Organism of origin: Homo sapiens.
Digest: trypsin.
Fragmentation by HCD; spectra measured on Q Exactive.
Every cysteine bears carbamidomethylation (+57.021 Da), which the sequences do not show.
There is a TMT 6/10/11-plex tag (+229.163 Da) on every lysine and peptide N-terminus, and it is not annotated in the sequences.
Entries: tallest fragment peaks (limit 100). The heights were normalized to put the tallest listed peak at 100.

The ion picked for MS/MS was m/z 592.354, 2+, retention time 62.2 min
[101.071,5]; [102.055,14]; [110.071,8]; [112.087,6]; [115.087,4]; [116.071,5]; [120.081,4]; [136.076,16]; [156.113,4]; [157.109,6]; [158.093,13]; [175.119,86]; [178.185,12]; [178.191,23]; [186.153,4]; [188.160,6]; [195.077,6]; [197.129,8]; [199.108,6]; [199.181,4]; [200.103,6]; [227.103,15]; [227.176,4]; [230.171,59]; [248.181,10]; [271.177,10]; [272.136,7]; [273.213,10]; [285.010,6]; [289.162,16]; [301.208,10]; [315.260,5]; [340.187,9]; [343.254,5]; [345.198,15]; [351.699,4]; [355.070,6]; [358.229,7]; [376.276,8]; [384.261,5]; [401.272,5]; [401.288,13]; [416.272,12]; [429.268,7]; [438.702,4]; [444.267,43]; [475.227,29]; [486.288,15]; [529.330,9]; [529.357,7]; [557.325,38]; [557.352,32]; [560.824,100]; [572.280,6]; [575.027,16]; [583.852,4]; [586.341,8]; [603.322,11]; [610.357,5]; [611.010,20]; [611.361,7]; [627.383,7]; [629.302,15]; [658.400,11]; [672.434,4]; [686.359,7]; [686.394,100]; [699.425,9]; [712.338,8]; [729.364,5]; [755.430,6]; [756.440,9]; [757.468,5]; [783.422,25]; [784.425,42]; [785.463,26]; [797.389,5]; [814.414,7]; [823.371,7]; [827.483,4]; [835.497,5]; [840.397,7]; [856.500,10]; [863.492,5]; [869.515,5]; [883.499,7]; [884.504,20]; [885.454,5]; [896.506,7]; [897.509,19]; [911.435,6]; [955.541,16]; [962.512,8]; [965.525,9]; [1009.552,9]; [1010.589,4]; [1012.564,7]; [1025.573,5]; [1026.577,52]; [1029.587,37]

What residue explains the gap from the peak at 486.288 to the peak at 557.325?
The gap amounts to 71.037; the matching residue is alanine (A) at residue mass 71.037.

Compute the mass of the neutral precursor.
That works out to 1182.693 Da: (m/z − 1.00728) × 2.

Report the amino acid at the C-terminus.
Arginine, i.e. R.

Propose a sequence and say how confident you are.
AGAGAPELLR (confidence 99%)

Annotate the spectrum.
  102.055 imm E
  112.087 imm R-NH3
  157.109 y1-H2O
  158.093 y1-NH3
  175.119 y1
  230.171 intact tag
  271.177 y2-NH3
  273.213 a1
  301.208 b1
  358.229 b2
  384.261 y3-NH3
  401.272 a3
  401.288 y3
  429.268 b3
  486.288 b4
  529.330 a5
  557.325 b5
  610.357 y5-NH3
  627.383 y5
  755.430 a7
  783.422 b7
  883.499 y9
  896.506 b8

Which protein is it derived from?
Nuclear factor NF-kappa-B p100 subunit (NFKB2, Q00653), residues 570 to 579.

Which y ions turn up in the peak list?
y1, y3, y5 and y9.

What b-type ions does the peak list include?
b1, b2, b3, b4, b5, b7 and b8.

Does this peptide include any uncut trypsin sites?
No.